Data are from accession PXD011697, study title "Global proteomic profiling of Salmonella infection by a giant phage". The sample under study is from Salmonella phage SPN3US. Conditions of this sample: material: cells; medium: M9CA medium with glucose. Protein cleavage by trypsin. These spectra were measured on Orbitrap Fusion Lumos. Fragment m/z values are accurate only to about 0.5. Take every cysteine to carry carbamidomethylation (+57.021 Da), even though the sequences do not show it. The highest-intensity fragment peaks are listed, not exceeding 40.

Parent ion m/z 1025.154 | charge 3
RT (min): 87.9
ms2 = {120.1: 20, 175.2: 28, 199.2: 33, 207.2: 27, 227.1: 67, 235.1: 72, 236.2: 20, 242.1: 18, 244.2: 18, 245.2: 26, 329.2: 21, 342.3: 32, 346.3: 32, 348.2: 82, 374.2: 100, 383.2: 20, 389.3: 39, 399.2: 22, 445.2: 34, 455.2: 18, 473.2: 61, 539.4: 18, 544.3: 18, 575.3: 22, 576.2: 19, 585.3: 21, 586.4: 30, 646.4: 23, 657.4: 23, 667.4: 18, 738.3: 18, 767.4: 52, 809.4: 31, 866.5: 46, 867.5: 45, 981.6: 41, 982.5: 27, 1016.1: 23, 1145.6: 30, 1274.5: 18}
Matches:
* (+26.02)-EAFVLADGQNELQVPM(+15.99)TYTDAAGNTFTK (prob. 40%)
Measured neutral mass: 3072.440 Da
Ion assignments: 374.2: b3; 227.1: b2; 473.2: b4; 767.4: y14^2+; 445.2: a4; 199.2: a2; 346.3: a3; 809.4: y8; 586.4: b5; 1016.1: b18-H2O^2+; 657.4: b6; 329.2: b6^2+; 120.1: imm(F); 455.2: b4-H2O; 667.4: y6; 738.3: y7